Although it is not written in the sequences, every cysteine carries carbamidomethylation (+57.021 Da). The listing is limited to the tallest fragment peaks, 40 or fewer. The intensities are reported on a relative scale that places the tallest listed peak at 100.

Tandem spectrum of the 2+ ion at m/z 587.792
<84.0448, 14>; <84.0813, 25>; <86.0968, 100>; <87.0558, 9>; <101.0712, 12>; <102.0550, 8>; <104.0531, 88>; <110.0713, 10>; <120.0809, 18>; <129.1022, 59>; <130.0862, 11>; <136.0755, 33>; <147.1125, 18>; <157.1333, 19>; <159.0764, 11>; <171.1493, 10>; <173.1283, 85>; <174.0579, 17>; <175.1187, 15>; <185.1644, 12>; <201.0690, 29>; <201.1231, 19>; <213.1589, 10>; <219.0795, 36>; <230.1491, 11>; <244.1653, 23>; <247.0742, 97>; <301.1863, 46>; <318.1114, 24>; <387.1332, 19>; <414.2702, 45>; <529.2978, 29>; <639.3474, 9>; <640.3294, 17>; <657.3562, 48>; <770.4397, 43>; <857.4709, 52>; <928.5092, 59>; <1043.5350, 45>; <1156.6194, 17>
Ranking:
- MDASIQDLGPK [99%]
PTMs: none
Share of listed intensity explained: 83%
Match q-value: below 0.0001
Protein match: TBC1 domain family member 24 (Tbc1d24, Q3UUG6)
Position in protein: 15-25
Observed mass: 1173.569 Da
Order taken from the database: none
Fragment assignments: 147.1125 [y(1)]; 244.1653 [y(2)]; 301.1863 [y(3)]; 414.2702 [y(4)]; 529.2978 [y(5)]; 657.3562 [y(6)]; 770.4397 [y(7)]; 857.4709 [y(8)]; 928.5092 [y(9)]; 1043.5350 [y(10)]; 247.0742 [b(2)]; 318.1114 [b(3)]; 129.1022 [y(1)-H2O]; 130.0862 [y(1)-NH3]; 639.3474 [y(6)-H2O]; 640.3294 [y(6)-NH3]; 387.1332 [b(4)-H2O]; 219.0795 [a(2)]; 159.0764 [internal-AS]; 173.1283 [internal-SI-CO]; 201.1231 [internal-SI]; 84.0448 [Imm-Q-NH3]; 84.0813 [Imm-K-NH3]; 86.0968 [Imm-L/I]; 101.0712 [Imm-Q]; 104.0531 [Imm-M]

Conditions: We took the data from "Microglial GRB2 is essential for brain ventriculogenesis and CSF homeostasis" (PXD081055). Origin (species): Mus musculus. Enzyme: trypsin. Instrument = Q Exactive Plus; fragmentation = HCD.